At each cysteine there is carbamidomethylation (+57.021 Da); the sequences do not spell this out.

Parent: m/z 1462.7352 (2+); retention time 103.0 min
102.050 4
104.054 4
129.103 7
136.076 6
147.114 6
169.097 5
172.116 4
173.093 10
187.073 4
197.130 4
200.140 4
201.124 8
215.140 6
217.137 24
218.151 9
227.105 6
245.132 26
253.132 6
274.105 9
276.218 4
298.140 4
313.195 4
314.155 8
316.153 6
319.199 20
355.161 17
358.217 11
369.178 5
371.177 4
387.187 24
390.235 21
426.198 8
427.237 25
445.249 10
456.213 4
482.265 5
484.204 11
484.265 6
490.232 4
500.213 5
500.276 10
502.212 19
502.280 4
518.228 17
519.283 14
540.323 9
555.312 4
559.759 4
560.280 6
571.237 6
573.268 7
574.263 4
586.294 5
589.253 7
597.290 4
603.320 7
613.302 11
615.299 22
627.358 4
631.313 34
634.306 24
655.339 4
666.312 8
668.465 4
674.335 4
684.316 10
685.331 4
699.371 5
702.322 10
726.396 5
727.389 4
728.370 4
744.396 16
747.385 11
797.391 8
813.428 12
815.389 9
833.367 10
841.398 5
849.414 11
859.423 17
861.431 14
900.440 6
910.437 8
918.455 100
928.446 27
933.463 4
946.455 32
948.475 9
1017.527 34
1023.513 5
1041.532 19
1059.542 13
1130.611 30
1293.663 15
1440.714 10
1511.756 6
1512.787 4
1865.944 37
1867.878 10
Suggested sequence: MILSGELDSLPEQAFYLVGNIDEATAK
Estimated confidence: high, 99%
Molecular formula: C130H206N30O44S | Monoisotopic mass: 2923.4525 Da | Error: +1.1 ppm | Intensity explained: 67% | Bond coverage: 21 of 26 | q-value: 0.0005 | Organism: Marchantia polymorpha | Measured neutral mass: 2923.456 Da
Peak identities: 104.054 imm M; 129.103 y1-H2O; 136.076 imm Y; 147.114 y1; 173.093 int(AT); 187.073 int(GE); 200.140 y2-H2O; 201.124 y2-NH3; 217.137 a2; 218.151 y2; 227.105 int(PE); 245.132 b2; 274.105 int(SGE); 298.140 int(LDS-H2O); 316.153 int(LDS); 319.199 y3; 355.161 int(PEQ); 358.217 b3; 387.187 int(LSGE); 390.235 y4; 426.198 int(PEQA); 427.237 b4-H2O; 445.249 b4; 484.265 b5-H2O; 519.283 y5; 573.268 int(PEQAF); 603.320 a6; 613.302 b6-H2O; 631.313 b6; 634.306 y6; 726.396 b7-H2O; 744.396 b7; 747.385 y7; 859.423 b8; 861.431 y8; 900.440 y9-H2O; 918.455 y9; 928.446 b9-H2O; 933.463 y17++; 946.455 b9; 1017.527 y10; 1041.532 b10-H2O; 1059.542 b10; 1130.611 y11; 1293.663 y12; 1511.756 y14; 1865.944 y17

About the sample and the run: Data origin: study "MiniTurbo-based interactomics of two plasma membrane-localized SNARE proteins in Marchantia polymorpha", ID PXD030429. Organism: Marchantia polymorpha. Digestion protease: trypsin. Fragmentation was carried out by HCD, with Q Exactive as the instrument.